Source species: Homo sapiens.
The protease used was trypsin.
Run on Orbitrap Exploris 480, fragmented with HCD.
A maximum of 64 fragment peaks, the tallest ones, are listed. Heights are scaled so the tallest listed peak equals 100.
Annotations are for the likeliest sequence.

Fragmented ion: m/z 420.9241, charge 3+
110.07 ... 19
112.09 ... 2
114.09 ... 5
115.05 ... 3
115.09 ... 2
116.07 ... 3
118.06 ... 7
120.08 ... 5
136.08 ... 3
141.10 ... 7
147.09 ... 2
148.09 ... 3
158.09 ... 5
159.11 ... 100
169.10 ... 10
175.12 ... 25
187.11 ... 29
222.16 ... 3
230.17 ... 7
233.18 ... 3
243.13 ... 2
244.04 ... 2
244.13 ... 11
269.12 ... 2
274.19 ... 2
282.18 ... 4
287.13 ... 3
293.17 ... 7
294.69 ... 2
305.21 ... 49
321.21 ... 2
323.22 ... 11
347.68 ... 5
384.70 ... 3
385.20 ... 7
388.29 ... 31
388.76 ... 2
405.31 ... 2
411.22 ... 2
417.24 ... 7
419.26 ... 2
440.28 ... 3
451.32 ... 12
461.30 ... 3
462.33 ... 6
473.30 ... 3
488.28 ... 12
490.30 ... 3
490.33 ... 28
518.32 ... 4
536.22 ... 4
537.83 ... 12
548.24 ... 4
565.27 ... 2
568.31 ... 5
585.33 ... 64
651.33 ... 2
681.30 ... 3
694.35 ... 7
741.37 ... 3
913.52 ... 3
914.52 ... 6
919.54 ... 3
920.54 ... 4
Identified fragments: {"175.12": "y1", "417.24": "y3", "488.28": "y4", "585.33": "y5", "293.17": "y5++", "537.83": "y7++", "187.11": "b2", "244.13": "b3", "158.09": "y1-NH3", "287.13": "y2-NH3", "568.31": "y5-NH3", "169.10": "b2-H2O", "159.11": "a2", "243.13": "int LE", "282.18": "int PAL", "411.22": "int PALE", "462.33": "int GK[TMTpro]-CO", "490.33": "int GK[TMTpro]", "112.09": "imm R-NH3", "305.21": "tag ion"}
Best candidate: SVGK[TMTpro]PALER
Match confidence: 0.99
Mods: a TMTpro tag on K4
Chemical formula: C49[13C]7H98N14[15N]2O16
Calculated mass: 1259.7522 Da
Precursor mass error: -1.4 ppm
Explained intensity: 64%
Bond coverage: 6 of 8
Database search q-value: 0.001
From protein: Dipeptidyl peptidase 3 (DPP3, Q9NY33)
Position in protein: 612-620